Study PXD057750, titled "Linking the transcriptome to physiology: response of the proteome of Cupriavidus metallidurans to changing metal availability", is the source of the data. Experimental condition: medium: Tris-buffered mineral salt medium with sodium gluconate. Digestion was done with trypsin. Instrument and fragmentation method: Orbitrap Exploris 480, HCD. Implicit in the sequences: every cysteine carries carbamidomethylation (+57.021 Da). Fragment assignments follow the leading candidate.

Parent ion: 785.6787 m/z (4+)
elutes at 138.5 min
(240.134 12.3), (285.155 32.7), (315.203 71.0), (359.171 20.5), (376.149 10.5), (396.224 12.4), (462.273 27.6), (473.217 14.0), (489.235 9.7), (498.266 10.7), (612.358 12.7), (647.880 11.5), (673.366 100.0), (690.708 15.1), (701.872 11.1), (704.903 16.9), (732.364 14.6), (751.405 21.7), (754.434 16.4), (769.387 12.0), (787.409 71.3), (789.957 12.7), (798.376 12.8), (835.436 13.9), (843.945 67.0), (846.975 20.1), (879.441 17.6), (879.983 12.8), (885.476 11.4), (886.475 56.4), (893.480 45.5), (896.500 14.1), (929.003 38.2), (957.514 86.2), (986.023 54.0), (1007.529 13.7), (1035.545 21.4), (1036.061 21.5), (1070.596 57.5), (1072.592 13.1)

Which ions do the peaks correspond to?
315.203 [y3]; 462.273 [y4]; 673.366 [y6]; 787.409 [y7]; 886.475 [y8]; 957.514 [y9]; 1070.596 [y10]; 754.434 [y22^3]; 376.149 [b3]; 489.235 [b4]; 732.364 [b6]; 1007.529 [b8]; 701.872 [b12^2]; 751.405 [b13^2]; 843.945 [b15^2]; 893.480 [b16^2]; 929.003 [b17^2]; 986.023 [b18^2]; 1035.545 [b19^2]; 690.708 [b19^3]; 835.436 [b15-17^2]; 285.155 [internal-ANV]; 359.171 [internal-PNF]; 396.224 [internal-PIAN]; 473.217 [internal-NPNF]

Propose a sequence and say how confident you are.
1. YDPIKDFKPIANVANVANVIAVNPNFPAK, very high

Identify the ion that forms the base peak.
m/z: 673.366 | Ion: y6 | Description: the last 6 residues (PNFPAK), charge 1+

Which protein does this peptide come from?
Extra-cytoplasmic Solute Receptor protein (bug, Q1LR19), residues 111 to 139.

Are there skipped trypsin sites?
1 in total, after K5.

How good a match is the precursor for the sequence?
m/z (calc) = 785.6789; error = -0.3 ppm.